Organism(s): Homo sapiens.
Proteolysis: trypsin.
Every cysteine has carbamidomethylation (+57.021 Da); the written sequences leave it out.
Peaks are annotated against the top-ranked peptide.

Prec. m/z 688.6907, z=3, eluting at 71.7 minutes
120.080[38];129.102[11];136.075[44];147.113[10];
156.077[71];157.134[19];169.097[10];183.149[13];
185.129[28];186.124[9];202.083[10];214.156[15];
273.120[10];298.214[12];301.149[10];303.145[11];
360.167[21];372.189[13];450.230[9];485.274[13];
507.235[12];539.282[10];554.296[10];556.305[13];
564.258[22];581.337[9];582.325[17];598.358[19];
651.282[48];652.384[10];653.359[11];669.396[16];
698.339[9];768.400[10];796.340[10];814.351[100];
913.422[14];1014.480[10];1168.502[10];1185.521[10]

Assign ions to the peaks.
  120.080 immonium F
  136.075 immonium Y
  156.077 y1
  157.134 a2
  169.097 int. AP
  185.129 b2
  202.083 int. SN
  273.120 int. TGN
  298.214 b3
  301.149 int. SNV
  303.145 y2
  360.167 y3
  372.189 int. SNVA
  507.235 y4
  564.258 y5
  582.325 int. PLTGNV
  598.358 b6
  651.282 y6
  669.396 b7
  698.339 y13++
  796.340 y7-H2O
  814.351 y7
  913.422 y8
  1168.502 y11-NH3
  1185.521 y11

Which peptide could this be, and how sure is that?
1. LALSNVAPLTGNVYSGFGFH (confident, 99%)

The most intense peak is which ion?
At m/z 814.351 the ion is y7, which denotes the last 7 residues (YSGFGFH), charge 1+.

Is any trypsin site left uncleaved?
No site was missed.

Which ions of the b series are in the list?
b2, b3, b6 and b7.

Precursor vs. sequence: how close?
The m/z should be 688.6898 in theory, so the error is +1.3 ppm.